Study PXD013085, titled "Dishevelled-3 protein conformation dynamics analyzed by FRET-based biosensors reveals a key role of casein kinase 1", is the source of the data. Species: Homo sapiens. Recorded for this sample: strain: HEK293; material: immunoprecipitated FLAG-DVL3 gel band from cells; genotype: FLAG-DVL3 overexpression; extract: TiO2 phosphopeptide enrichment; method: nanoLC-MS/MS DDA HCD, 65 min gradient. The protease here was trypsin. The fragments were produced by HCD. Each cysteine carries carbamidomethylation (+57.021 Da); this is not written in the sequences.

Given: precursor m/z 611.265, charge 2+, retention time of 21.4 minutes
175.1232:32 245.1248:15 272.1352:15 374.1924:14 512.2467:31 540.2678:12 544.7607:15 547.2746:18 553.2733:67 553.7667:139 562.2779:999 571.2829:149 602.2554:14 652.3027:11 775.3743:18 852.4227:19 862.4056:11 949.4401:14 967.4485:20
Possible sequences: {"RDSLGT(ph)YSSR": 0.55, "RDS(ph)LGTYSSR": 0.45}
Observed mass: 1220.515 Da
Marked peaks for the leading candidate:
y2-NH3	245.1248
b2	272.1352
y4	512.2467
prec-H3PO4 2+	562.2779
prec-H2O 2+	602.2554
y6-H3PO4	652.3027
b7-H3PO4	775.3743
y8-H3PO4	852.4227
b8-H3PO4	862.4056
b9-H3PO4	949.4401
y9-H3PO4	967.4485